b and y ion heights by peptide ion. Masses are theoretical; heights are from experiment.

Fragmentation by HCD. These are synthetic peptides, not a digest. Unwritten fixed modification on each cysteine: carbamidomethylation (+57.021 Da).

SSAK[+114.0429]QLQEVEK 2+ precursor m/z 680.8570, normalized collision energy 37
147.113 53 y1
175.071 25 b2
246.108 3 b3
276.155 59 y2
365.198 1 b6^2+
375.224 49 y3
488.246 18 b4
504.266 56 y4
558.306 17 y8^2+
593.825 4 y9^2+
616.305 14 b5
632.325 59 y5
637.341 2 y10^2+
729.389 9 b6
745.409 100 y6
857.448 16 b7
873.468 87 y7
986.490 4 b8
1115.605 20 y8
1186.643 9 y9

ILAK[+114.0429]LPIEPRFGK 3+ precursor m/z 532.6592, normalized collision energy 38
147.113 3 y1
204.134 1 y2
227.175 13 b2
254.156 3 y4^2+
298.213 2 b3
302.682 4 y5^2+
351.203 2 y3
472.272 13 y8^2+
507.304 1 y4
528.814 3 y9^2+
540.350 9 b4
604.357 51 y5
653.434 3 b5
685.401 2 y11^2+
733.399 18 y6
741.943 1 y12^2+
846.483 11 y7
943.536 100 y8
1056.620 22 y9

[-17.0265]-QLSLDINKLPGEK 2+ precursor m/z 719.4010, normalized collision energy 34
147.113 9 y1
225.123 2 b2
276.155 5 y2
312.155 13 b3
333.177 11 y3
393.229 2 y7^2+
425.239 9 b4
430.230 100 y4
449.771 4 y8^2+
507.285 6 y9^2+
540.266 26 b5
543.314 13 y5
563.827 4 y10^2+
607.343 5 y11^2+
653.350 4 b6
671.409 5 y6
785.452 13 y7
898.536 6 y8
1008.572 7 b9
1013.563 8 y9

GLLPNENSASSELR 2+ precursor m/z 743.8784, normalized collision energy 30
171.113 8 b2
175.119 3 y1
284.197 4 b3
288.203 2 y2
504.278 3 y4
591.310 7 y5
602.284 100 y11^2+
658.826 17 y12^2+
662.347 7 y6
749.379 9 y7
863.422 12 y8
992.464 9 y9
1106.507 9 y10
1203.560 39 y11

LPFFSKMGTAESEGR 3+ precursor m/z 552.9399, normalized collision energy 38
175.119 12 y1
211.144 12 b2
232.140 36 y2
358.213 2 b3
361.183 6 y3
448.215 41 y4
533.253 17 y10^2+
576.769 10 y11^2+
577.258 34 y5
648.295 36 y6
650.304 15 y12^2+
723.838 10 y13^2+
749.342 19 y7
806.364 100 y8
937.404 93 y9
1065.499 12 y10
1152.531 21 y11
1299.600 4 y12

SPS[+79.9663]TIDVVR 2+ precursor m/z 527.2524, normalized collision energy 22
175.119 25 y1
185.092 56 b2
274.187 18 y2
352.090 8 b3
373.256 20 y3
453.138 8 b4
483.736 100 y8^2+
488.283 54 y4
566.222 9 b5
601.367 33 y5
681.249 10 b6
702.414 32 y6
780.318 10 b7
869.413 39 y7
879.386 4 b8

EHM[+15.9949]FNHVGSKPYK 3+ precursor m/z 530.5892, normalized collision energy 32
147.113 25 y1
267.109 32 b2
310.176 9 y2
340.192 3 y6^2+
389.727 9 y7^2+
406.661 24 b6^2+
407.229 64 y3
414.144 5 b3
456.195 4 b7^2+
458.256 12 y8^2+
515.277 7 y9^2+
535.324 6 y4
561.213 1 b4
588.812 13 y10^2+
622.356 6 y5
640.796 1 b11^2+
662.329 26 y11^2+
675.255 6 b5
679.377 100 y6
722.327 3 b12^2+
778.446 28 y7
812.314 7 b6
915.505 2 y8
1029.548 1 y9

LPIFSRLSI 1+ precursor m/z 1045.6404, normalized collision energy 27
211.144 3 b2
324.228 6 b3
471.297 6 b4
488.319 3 y4
558.329 5 b5
575.351 5 y5
714.430 38 b6
827.514 12 b7
914.546 14 b8
932.556 100 y8

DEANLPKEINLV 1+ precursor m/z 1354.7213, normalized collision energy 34
231.170 1 y2
245.077 34 b2
316.114 26 b3
345.213 2 y3
430.157 61 b4
543.241 45 b5
640.294 4 b6
715.435 4 y6
768.389 3 b7
812.488 100 y7
897.431 51 b8
925.572 8 y8
1010.515 25 b9
1039.615 2 y9
1110.652 3 y10
1124.558 11 b10
1237.642 5 b11
1239.694 2 y11